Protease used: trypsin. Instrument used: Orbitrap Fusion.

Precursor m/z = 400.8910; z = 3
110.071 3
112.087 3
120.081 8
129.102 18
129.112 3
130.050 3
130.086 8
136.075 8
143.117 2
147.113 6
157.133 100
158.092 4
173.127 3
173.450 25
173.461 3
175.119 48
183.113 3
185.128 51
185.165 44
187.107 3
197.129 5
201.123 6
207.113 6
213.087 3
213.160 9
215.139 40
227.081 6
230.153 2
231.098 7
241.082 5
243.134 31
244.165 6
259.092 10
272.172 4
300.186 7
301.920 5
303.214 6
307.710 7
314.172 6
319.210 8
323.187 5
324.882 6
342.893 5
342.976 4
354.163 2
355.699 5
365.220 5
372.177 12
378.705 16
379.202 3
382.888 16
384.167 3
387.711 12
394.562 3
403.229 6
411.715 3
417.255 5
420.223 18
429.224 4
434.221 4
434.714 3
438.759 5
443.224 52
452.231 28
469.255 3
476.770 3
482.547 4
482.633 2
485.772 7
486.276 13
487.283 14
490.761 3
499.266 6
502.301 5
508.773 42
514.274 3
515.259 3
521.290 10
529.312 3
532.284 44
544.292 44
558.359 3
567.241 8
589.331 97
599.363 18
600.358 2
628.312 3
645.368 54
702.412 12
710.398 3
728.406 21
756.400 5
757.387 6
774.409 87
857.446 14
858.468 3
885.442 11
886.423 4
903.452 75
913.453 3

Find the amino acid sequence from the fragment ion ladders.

The precursor ion (m/z 400.8910, charge 3+) has a neutral mass of 1199.651 Da.

y ions read from the C-terminal end; the starting point is water plus a proton (19.018):
y1 175.119: +156.101 = R
y2 303.214: +128.095 = K
y3 417.255: +114.041 = N
y4 532.284: +115.029 = possibly D
y5 645.368: +113.084 = L/I
y6 774.409: +129.041 = E
y7 903.452: +129.043 = E
How far from the last y ion to MH+? 297.21 = a gap (residues unknown)

Sequence with mass gaps: <297.21>EEL<115.029>NKR. Mass does not tell L from I, so L stands for either.

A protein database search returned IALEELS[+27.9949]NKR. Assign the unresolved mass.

297.21 Da is IAL, whose residues add up to 297.205.
115.029 Da is S[+27.9949], whose residues add up to 115.027.
Whole peptide: calculated 1199.651 Da, measured 1199.651.

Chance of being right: 0.90
Ion assignments: 157.133 [a2] | 774.409 [y6] | 903.452 [y7] | 645.368 [y5] | 443.224 [y7-H2O 2+] | 185.128 [b2] | 175.119 [y1] | 544.292 [y9 2+] | 532.284 [y4] | 508.773 [y8 2+] | 215.139 [int(LE-CO)] | 243.134 [int(LE)] | 452.231 [y7 2+] | 378.705 [y6-H2O 2+] | 387.711 [y6 2+] | 372.177 [int(LEE)] | 885.442 [y7-H2O] | 259.092 [int(EE)] | 231.098 [int(EE-CO)] | 314.172 [int(ALE)] | 757.387 [y6-NH3] | 303.214 [y2] | 417.255 [y3] | 756.400 [y6-H2O] | 241.082 [int(EE-H2O)] | 323.187 [y5 2+] | 886.423 [y7-NH3] | 158.092 [y1-NH3] | 514.274 [y4-H2O] | 112.087 [immonium R-NH3] | 129.112 [immonium R] | 515.259 [y4-NH3]